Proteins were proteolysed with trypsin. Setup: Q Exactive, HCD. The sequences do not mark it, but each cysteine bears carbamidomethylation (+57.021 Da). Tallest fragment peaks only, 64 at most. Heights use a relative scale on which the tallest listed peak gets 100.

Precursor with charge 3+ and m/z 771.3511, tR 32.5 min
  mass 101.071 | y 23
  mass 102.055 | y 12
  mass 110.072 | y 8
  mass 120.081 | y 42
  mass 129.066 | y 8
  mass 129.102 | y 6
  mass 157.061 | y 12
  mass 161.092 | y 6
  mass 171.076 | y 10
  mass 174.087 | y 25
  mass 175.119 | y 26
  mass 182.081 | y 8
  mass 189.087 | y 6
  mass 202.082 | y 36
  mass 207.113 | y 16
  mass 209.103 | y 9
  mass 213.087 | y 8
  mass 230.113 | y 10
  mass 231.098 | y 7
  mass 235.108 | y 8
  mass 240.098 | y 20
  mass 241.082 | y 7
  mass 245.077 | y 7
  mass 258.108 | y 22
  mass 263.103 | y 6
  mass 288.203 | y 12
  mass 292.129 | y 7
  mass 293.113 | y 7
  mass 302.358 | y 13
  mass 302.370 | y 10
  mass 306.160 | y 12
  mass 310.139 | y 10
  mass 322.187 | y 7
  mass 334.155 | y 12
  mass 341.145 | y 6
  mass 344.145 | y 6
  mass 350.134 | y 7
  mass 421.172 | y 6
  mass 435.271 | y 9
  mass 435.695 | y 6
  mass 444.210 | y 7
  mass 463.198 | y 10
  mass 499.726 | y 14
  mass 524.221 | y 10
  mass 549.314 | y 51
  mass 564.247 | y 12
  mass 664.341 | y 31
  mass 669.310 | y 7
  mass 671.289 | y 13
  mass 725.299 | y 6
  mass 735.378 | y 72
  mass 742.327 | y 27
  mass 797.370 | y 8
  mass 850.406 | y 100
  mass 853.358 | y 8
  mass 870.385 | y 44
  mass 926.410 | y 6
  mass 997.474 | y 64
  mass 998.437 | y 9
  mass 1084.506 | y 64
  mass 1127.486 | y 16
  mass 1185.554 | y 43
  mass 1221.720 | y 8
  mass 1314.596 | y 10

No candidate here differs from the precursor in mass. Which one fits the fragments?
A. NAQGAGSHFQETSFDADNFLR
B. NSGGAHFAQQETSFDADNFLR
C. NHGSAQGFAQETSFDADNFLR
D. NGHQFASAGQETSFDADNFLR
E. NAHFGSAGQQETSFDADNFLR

Candidate B. Matched fragment ions of the b and y series: 17 for A, 21 for B, 17 for C, 18 for D and 18 for E.

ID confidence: very high, 99%
Peaks accounted for:
m/z 101.071: imm. Q
m/z 102.055: imm. E
m/z 110.072: imm. H
m/z 120.081: imm. F
m/z 129.066: internal-GA
m/z 161.092: internal-TS-CO
m/z 171.076: internal-TS-H2O
m/z 174.087: a(2)+
m/z 175.119: y(1)+
m/z 189.087: internal-TS
m/z 202.082: b(2)+
m/z 207.113: internal-SF-CO
m/z 209.103: internal-AH
m/z 213.087: internal-ET-H2O
m/z 230.113: internal-QE-CO
m/z 231.098: internal-ET
m/z 235.108: internal-SF
m/z 240.098: internal-QE-H2O
m/z 258.108: internal-QE
m/z 263.103: internal-FD
m/z 288.203: y(2)+
m/z 350.134: internal-SFD
m/z 421.172: internal-SFDA
m/z 435.271: y(3)+
m/z 435.695: b(9)++
m/z 499.726: b(10)++
m/z 524.221: b(6)+
m/z 549.314: y(4)+
m/z 564.247: b(11)++
m/z 664.341: y(5)+
m/z 671.289: b(7)+
m/z 725.299: b(8)-NH3+
m/z 735.378: y(6)+
m/z 742.327: b(8)+
m/z 850.406: y(7)+
m/z 853.358: b(9)-NH3+
m/z 870.385: b(9)+
m/z 997.474: y(8)+
m/z 998.437: b(10)+
m/z 1084.506: y(9)+
m/z 1127.486: b(11)+
m/z 1185.554: y(10)+
m/z 1314.596: y(11)+